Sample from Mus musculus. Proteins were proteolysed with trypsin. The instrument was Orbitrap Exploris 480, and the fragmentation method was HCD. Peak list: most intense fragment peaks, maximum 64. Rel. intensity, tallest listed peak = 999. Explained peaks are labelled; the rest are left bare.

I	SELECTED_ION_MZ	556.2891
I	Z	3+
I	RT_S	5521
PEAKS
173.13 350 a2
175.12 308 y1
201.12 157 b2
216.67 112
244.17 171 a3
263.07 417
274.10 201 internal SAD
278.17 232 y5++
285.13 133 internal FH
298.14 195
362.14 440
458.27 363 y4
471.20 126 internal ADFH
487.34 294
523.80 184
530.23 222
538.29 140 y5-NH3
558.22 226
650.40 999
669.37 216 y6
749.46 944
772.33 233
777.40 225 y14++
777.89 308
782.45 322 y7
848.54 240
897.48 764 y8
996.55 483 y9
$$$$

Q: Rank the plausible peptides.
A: ISADFHVDLNPPSVR
Conf.: almost certain

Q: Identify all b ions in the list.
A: b2.

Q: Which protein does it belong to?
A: Dedicator of cytokinesis protein 11 (Dock11, A2AF47), residues 411 to 425.